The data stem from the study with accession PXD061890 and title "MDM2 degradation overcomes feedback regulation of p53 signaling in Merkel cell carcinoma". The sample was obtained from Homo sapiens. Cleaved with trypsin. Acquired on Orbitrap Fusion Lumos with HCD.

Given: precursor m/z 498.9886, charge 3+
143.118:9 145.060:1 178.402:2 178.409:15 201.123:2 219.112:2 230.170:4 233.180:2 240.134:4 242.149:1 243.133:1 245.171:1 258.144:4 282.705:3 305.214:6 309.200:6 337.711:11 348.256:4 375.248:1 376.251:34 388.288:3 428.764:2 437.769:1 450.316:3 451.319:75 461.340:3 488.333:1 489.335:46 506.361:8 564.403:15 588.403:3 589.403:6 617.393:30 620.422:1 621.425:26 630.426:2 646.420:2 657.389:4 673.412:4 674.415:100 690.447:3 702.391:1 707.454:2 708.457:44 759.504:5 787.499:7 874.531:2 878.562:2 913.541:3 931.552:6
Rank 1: [+304.2071]-ALQGISGLK[+304.2071]
Probability correct: 0.99
Mods: a TMTpro tag on the N-terminus and a TMTpro tag on K9
Calculated mass: 1493.9427 Da
Bonds covered: 8 of 8
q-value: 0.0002
Species: Homo sapiens
Residues the ladder does not order: none
Peak annotations:
SG internal: 145.060
IS internal: 201.123
GIS-H2O internal: 240.134
LQ internal: 242.149
GIS internal: 258.144
y2++: 282.705
tag ion: 305.214
a1: 348.256
b1: 376.251
y1: 451.319
a2: 461.340
b2: 489.335
y2: 564.403
a3: 589.403
b3: 617.393
y3: 621.425
a4: 646.420
b4-NH3: 657.389
b4: 674.415
y4-H2O: 690.447
y4: 708.457
a5: 759.504
b5: 787.499
b6: 874.531
y6: 878.562
b7-H2O: 913.541
b7: 931.552